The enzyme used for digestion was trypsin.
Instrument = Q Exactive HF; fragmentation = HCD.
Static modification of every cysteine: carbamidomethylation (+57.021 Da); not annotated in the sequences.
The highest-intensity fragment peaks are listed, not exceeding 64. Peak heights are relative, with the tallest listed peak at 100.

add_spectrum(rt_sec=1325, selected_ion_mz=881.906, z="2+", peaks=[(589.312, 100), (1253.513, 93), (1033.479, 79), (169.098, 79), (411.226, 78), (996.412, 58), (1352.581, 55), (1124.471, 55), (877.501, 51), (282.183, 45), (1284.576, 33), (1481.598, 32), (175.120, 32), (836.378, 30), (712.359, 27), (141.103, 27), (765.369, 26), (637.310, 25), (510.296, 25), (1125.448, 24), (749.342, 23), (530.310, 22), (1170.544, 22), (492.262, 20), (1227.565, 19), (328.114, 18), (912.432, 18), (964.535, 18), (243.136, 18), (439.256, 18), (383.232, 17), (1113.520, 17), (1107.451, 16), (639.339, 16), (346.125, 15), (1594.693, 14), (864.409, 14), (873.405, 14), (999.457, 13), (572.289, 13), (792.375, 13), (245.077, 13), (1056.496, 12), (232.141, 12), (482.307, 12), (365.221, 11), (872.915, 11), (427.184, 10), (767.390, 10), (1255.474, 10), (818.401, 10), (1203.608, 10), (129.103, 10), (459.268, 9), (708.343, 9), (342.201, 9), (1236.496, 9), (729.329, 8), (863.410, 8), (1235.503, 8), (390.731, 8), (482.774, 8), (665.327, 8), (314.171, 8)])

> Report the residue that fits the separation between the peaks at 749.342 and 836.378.
gap=87.036; residue=serine (S); residue mass=87.032

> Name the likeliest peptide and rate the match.
PALEVEQCSCPPGYR (near certain, 99%)

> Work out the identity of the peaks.
589.31  y5
1253.51  y10
169.10  b2
411.23  b4
996.41  y8
1352.58  y11
1124.47  y9
282.18  b3
175.12  y1
836.38  y7
141.10  a2
510.30  b5
749.34  y6
492.26  y4
243.14  int LE
383.23  a4
1107.45  y9-NH3
639.34  b6
1594.69  y13
572.29  y5-NH3
767.39  b7
1236.50  y10-NH3
1235.50  y10-H2O
314.17  int ALE